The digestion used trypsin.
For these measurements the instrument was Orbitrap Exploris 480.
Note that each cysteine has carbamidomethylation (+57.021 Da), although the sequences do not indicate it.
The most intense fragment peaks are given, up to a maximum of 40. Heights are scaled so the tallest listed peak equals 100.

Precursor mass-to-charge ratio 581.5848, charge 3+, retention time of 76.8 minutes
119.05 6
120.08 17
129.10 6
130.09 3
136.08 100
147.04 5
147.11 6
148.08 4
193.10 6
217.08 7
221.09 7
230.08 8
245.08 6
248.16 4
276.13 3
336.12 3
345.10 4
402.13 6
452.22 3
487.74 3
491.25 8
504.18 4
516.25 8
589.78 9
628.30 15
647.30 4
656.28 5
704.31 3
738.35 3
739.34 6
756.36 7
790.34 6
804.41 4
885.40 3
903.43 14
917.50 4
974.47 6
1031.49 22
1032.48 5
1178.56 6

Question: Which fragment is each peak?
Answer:
147.11  y1
248.16  y2
491.25  y4
628.30  y5
756.36  y6
903.43  y7
452.22  y7++
974.47  y8
487.74  y8++
1031.49  y9
516.25  y9++
1178.56  y10
589.78  y10++
647.30  y11++
704.31  y12++
790.34  y14++
221.09  b2
336.12  b3
129.10  y1-H2O
130.09  y1-NH3
738.35  y6-H2O
739.34  y6-NH3
193.10  a2
230.08  internal DN
276.13  internal FQ
345.10  internal DND
402.13  internal GDND
120.08  imm(F)
136.08  imm(Y)

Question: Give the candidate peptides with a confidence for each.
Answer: YGDNDFGAFQHDQTK
Assignment confidence: very strong

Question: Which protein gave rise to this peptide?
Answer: PUP1 protein homolog (YIL077C, P40508), residues 140 to 154.

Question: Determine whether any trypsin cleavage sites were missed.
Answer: Missed cleavages: none.